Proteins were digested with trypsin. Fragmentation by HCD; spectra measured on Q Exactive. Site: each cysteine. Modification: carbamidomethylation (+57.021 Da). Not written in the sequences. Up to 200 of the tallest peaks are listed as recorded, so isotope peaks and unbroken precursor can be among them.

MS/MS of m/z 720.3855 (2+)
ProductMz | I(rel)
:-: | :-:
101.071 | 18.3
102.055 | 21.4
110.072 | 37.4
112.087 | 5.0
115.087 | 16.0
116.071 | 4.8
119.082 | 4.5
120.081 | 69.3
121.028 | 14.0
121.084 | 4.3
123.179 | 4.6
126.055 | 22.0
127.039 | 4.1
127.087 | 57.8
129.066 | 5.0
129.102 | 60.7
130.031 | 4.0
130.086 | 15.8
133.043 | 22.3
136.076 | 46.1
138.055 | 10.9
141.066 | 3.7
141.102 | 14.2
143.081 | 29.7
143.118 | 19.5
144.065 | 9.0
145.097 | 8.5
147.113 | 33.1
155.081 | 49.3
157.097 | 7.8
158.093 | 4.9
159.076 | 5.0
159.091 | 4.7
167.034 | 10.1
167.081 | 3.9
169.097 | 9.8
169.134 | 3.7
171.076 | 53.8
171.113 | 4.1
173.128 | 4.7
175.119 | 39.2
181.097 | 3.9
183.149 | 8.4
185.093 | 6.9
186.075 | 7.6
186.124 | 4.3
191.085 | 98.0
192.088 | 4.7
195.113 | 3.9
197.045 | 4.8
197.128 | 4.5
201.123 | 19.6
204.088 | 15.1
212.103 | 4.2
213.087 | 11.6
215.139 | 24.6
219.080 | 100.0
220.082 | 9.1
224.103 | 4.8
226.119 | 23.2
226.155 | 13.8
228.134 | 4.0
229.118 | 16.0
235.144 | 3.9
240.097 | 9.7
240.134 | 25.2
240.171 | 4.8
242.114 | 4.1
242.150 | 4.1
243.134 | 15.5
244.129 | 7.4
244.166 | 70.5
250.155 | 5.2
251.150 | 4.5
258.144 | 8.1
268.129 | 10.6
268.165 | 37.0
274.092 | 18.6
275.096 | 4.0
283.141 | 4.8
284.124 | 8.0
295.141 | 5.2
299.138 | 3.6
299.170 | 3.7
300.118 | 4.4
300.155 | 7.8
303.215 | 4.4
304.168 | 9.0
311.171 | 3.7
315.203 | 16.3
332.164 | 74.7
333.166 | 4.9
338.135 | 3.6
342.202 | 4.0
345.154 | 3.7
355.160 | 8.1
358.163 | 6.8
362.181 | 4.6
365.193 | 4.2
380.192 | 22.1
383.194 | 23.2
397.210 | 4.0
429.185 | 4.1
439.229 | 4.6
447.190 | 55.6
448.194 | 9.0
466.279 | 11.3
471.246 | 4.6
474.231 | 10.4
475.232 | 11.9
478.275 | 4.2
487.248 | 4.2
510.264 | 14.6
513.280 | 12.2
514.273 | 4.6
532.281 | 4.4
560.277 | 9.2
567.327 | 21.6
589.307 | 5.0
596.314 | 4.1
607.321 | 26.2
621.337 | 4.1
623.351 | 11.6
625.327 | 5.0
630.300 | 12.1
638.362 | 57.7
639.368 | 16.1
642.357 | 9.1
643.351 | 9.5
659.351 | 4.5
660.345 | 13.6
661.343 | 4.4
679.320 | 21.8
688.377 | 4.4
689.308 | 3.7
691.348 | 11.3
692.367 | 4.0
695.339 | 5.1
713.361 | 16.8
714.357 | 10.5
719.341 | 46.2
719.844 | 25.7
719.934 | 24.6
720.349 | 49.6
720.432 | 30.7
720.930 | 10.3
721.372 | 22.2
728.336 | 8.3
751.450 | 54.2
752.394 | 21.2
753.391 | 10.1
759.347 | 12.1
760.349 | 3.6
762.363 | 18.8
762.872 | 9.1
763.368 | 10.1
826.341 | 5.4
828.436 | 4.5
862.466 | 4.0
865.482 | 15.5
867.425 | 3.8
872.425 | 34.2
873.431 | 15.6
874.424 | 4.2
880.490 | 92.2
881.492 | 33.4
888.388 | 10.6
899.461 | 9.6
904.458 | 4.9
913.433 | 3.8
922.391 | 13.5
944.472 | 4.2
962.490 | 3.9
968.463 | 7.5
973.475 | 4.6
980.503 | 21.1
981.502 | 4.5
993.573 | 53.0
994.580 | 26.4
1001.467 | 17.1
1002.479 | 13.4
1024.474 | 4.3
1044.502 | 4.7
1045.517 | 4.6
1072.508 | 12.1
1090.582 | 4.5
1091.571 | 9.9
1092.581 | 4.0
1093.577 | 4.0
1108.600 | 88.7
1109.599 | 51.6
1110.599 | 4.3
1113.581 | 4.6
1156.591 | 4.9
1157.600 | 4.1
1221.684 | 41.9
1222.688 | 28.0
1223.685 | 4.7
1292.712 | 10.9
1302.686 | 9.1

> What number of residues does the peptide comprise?
The peptide is 12 residues long.

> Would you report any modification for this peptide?
Yes, it has oxidation on M1.

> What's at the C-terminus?
Lysine, written K.

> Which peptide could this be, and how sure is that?
M[+15.9949]ALDIEIATYRK
ID confidence: very strong

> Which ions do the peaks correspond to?
| m/z | ion |
|---|---|
| 102.055 | immonium E |
| 112.087 | immonium R-NH3 |
| 129.102 | y1-H2O |
| 130.086 | y1-NH3 |
| 136.076 | immonium Y |
| 147.113 | y1 |
| 155.081 | b2-CH4SO |
| 191.085 | a2 |
| 192.088 | a2 M+1 |
| 219.080 | b2 |
| 220.082 | b2 M+1 |
| 268.165 | b3-CH4SO |
| 300.155 | internal ALD |
| 303.215 | y2 |
| 304.168 | a3 |
| 332.164 | b3 |
| 333.166 | b3 M+1 |
| 342.202 | internal LDI |
| 358.163 | internal DIE |
| 383.194 | b4-CH4SO |
| 429.185 | b4-H2O |
| 447.190 | b4 |
| 448.194 | b4 M+1 |
| 466.279 | y3 |
| 471.246 | internal LDIE |
| 532.281 | a5 |
| 560.277 | b5 |
| 567.327 | y4 |
| 621.337 | y5-NH3 |
| 638.362 | y5 |
| 639.368 | y5 M+1 |
| 751.450 | y6 |
| 880.490 | y7 |
| 881.492 | y7 M+1 |
| 993.573 | y8 |
| 994.580 | y8 M+1 |
| 1090.582 | y9-H2O |
| 1091.571 | y9-NH3 |
| 1092.581 | y9-NH3 M+1 |
| 1093.577 | y9-NH3 M+2 |
| 1108.600 | y9 |
| 1109.599 | y9 M+1 |
| 1110.599 | y9 M+2 |
| 1221.684 | y10 |
| 1222.688 | y10 M+1 |
| 1223.685 | y10 M+2 |
| 1292.712 | y11 |

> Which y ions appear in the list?
y1, y2, y3, y4, y5, y6, y7, y8, y9, y10 and y11.

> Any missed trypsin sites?
Cleavage did not occur after R11; the total is 1.

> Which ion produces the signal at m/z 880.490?
Assignment for m/z 880.490: y7, i.e. the last 7 residues (EIATYRK), charge 1+.